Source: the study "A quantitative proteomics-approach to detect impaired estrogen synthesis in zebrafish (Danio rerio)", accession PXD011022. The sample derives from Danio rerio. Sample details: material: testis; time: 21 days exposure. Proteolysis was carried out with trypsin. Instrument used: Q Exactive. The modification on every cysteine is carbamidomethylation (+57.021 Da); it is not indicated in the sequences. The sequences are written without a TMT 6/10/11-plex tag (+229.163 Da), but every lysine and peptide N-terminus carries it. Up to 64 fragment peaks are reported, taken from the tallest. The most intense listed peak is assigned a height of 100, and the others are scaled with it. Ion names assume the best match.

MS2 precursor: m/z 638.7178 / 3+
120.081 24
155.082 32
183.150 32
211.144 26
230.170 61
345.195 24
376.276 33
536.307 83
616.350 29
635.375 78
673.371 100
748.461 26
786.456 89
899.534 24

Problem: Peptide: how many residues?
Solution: It has 14 residues.

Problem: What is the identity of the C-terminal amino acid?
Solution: Lysine [K].

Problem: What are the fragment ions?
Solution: 673.371 [b5], 786.456 [b6], 536.307 [y2], 635.375 [y3], 230.170 [cleaved tag], 376.276 [y1], 183.150 [int. PL-CO], 155.082 [int. GP], 616.350 [b4], 748.461 [y4], 211.144 [int. PL], 345.195 [b1], 899.534 [b7]

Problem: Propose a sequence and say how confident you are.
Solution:
- DIASGLIGPLIVCK [confident]

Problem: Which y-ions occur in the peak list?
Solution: y1, y2, y3 and y4.